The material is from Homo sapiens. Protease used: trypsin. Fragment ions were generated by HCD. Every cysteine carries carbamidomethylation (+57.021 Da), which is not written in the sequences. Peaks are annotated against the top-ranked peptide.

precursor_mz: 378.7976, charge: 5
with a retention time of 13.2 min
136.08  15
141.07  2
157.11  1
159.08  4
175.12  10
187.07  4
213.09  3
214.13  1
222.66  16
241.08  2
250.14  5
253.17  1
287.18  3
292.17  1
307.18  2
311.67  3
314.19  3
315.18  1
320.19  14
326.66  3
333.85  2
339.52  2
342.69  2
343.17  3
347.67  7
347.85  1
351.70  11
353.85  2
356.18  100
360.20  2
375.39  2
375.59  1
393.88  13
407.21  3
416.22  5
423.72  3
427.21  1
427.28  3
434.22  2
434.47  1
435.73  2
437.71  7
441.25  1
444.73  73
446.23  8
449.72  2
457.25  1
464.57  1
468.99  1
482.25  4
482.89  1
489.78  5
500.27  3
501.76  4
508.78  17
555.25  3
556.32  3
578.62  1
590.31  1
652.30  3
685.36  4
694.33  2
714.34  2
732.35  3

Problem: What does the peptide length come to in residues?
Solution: Peptide length = 15 residues.

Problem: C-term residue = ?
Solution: It is arginine (R).

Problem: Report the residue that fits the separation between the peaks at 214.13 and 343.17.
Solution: Spacing 129.04 -> glutamate (E), residue mass 129.04.

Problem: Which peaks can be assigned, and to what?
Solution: imm. Y = 136.08, y1-H2O = 157.11, GE-CO internal = 159.08, y1 = 175.12, GE internal = 187.07, PD internal = 213.09, b2 = 214.13, y3^2 = 222.66, b4^2 = 250.14, y4^2 = 287.18, YK internal = 292.17, y2-NH3 = 314.19, a3 = 315.18, y8^3 = 339.52, y5-H2O^2 = 342.69, b3 = 343.17, b6-NH3^2 = 347.67, y5^2 = 351.70, b9^3 = 353.85, b6^2 = 356.18, prec-NH3^5 = 375.39, prec-NH3^5 iso1 = 375.59, y9^3 = 393.88, y6-H2O^2 = 407.21, y6^2 = 416.22, y3-NH3 = 427.28, y7-H2O^2 = 435.73, b7^2 = 437.71, y7^2 = 444.73, y11^3 = 464.57, b4-NH3 = 482.25, b12^3 = 482.89, y8-NH3^2 = 500.27, b8^2 = 501.76, y8^2 = 508.78, y4-NH3 = 556.32, y14^3 = 578.62, y9^2 = 590.31, y5-NH3 = 685.36, b6-NH3 = 694.33

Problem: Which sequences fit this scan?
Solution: RGERPDYKGEEELRR
Probability correct: 0.99

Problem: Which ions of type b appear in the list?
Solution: b2, b3, b4, b6, b7, b8, b9 and b12.